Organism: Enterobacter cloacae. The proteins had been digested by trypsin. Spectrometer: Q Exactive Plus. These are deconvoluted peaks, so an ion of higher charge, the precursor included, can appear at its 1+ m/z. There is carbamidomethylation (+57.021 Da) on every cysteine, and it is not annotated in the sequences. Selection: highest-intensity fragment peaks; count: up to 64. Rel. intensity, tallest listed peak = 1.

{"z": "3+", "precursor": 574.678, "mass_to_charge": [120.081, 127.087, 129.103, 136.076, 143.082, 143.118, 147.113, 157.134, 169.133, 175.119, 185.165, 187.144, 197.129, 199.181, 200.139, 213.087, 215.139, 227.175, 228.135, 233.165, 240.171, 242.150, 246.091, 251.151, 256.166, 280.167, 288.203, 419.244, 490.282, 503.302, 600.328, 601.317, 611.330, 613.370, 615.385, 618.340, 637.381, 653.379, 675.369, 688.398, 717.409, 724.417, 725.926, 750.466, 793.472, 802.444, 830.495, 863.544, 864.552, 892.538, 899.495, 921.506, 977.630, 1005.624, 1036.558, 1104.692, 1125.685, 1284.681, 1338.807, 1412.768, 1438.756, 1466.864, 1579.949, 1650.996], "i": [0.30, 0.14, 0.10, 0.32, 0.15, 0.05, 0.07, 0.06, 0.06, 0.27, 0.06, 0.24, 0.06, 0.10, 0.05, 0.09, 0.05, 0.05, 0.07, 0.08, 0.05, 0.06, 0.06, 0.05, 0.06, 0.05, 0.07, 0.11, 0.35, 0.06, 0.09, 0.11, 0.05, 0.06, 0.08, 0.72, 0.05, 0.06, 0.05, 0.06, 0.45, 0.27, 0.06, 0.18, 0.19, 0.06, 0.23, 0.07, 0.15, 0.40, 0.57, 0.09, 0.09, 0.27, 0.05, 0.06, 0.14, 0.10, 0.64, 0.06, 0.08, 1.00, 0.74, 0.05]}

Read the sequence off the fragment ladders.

The neutral mass of the precursor (m/z 574.678, 3+) is 1721.012 Da.

From the C-terminus, the y series, with water plus one proton (19.018) as its origin:
y1 175.119: +156.101 = R
y2 288.203: +113.084 = L/I
y3 419.244: +131.041 = M
y4 490.282: +71.038 = A
y5 618.340: +128.058 = Q
y6 717.409: +99.069 = V
y7 830.495: +113.086 = L/I
y? 1125.685: +295.190 = a gap of unknown composition
y? 1338.807: +213.122 = a mass that would fit G + R, or N + V
y? 1466.864: +128.057 = Q
y? 1579.949: +113.085 = L/I
y? 1650.996: +71.047 = A
What remains between the final y ion and the whole peptide (MH+)? 71.02 = A

The b series is read from the N-terminus and starts from a proton (1.007):
b2 143.082: +142.075 = perhaps A + A
b3 256.166: +113.084 = L/I
b? 793.472: +537.306 = a gap of unknown composition
b? 892.538: +99.066 = V
b? 1005.624: +113.086 = L/I
b? 1104.692: +99.068 = V

Given the precursor mass, the b ion at 793.472 and the y ion at 1125.685 break bonds that are 196.13 apart: a mass that would fit P + V

Putting the steps together: AALQ[gap 213.122][gap 196.13]VLVQAMLR. This is not a full sequence. L stands for leucine or isoleucine, which have the same mass.

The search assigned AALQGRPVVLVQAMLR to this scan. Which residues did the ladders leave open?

- GR: calculated 213.123, observed 213.122
- PV: calculated 196.121, observed 196.13
Its calculated mass is 1721.013 Da, and the precursor gives 1721.012.

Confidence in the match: high
Fragment ions: 143.082 (b2), 169.133 (internal PV-CO), 175.119 (y1), 197.129 (internal PV), 200.139 (internal VQ-CO), 228.135 (internal VQ), 242.150 (internal LQ), 256.166 (b3), 288.203 (y2), 419.244 (y3), 490.282 (y4), 601.317 (y5-NH3), 618.340 (y5), 717.409 (y6), 793.472 (b8), 830.495 (y7), 892.538 (b9), 977.630 (a10), 1005.624 (b10), 1104.692 (b11), 1125.685 (y10), 1338.807 (y12), 1466.864 (y13), 1579.949 (y14), 1650.996 (y15)